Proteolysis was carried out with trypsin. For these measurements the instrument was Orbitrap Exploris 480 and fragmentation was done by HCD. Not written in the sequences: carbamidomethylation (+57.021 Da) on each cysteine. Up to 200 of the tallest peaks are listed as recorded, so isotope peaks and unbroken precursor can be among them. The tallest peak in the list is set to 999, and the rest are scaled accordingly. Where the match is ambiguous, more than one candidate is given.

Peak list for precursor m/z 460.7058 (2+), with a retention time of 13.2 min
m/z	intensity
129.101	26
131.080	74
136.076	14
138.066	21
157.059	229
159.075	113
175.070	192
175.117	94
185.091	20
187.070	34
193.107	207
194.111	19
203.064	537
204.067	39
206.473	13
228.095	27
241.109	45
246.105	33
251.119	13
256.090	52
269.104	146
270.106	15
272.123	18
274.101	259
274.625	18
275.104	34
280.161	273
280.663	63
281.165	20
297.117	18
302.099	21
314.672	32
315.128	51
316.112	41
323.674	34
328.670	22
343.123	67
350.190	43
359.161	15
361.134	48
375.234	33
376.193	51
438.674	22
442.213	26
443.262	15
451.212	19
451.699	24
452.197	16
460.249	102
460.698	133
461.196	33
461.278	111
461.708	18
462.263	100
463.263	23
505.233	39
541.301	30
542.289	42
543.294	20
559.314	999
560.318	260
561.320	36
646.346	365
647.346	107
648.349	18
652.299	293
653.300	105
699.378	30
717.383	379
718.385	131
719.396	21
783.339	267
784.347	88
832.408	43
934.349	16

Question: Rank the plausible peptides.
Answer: HMFESGGR (confidence 99%)

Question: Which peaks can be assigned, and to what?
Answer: 175.117 (y1), 241.109 (a2), 269.104 (b2), 270.106 (b2 isotope), 359.161 (y4-NH3), 376.193 (y4), 451.699 (precursor-H2O++), 452.197 (precursor-H2O++ isotope), 505.233 (y5), 652.299 (y6), 653.300 (y6 isotope), 783.339 (y7), 784.347 (y7 isotope)